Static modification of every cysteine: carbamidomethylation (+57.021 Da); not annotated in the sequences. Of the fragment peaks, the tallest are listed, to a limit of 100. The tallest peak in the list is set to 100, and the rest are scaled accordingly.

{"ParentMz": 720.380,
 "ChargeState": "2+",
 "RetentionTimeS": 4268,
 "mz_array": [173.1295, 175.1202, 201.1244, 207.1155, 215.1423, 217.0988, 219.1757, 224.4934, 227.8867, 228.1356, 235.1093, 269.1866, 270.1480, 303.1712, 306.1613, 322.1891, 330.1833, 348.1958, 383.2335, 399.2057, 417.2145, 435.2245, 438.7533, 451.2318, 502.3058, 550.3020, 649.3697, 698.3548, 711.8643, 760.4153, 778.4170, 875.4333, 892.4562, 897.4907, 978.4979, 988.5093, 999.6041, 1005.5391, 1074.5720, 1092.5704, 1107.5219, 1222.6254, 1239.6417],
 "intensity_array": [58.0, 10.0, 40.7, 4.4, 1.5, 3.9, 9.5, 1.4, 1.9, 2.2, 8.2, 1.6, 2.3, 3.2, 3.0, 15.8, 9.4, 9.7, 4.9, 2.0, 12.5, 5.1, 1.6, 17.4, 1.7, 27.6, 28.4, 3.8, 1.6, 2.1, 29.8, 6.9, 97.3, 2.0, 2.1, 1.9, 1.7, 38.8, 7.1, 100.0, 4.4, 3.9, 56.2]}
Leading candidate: SLFSLNEVVEFR - 99%
Modifications: none; Elemental formula: C66H102N16O20; Calculated mass: 1438.7456 Da; Intensity explained: 92%; Cleavages seen: 10 of 11; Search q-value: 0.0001; Observed mass: 1438.745 Da; Residues whose order the peaks leave open: S1-L2
Marked peaks:
175.1202  y1
322.1891  y2
451.2318  y3
550.3020  y4
649.3697  y5
778.4170  y6
892.4562  y7
1005.5391  y8
1092.5704  y9
1239.6417  y10
201.1244  b2
348.1958  b3
435.2245  b4
875.4333  y7-NH3
988.5093  y8-NH3
1074.5720  y9-H2O
1222.6254  y10-NH3
330.1833  b3-H2O
417.2145  b4-H2O
173.1295  a2
711.8643  precursor-NH3^2
207.1155  int. FS-CO
217.0988  int. FS-H2O
228.1356  int. LN
235.1093  int. FS

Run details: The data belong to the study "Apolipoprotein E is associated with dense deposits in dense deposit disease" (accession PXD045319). Sample origin: Homo sapiens. FFPE kidney sections; glomeruli laser-microdissected, heat-extracted in Tris/zwittergent, reduced (TCEP), alkylated, trypsin/LysC digested; nanoLC C18 80-min gradient, DDA on Orbitrap Exploris 480 or Q Exactive HF. Recorded for this sample: material: laser-microdissected glomeruli (FFPE kidney biopsy); clinical group: dense deposit disease. Digested with trypsin.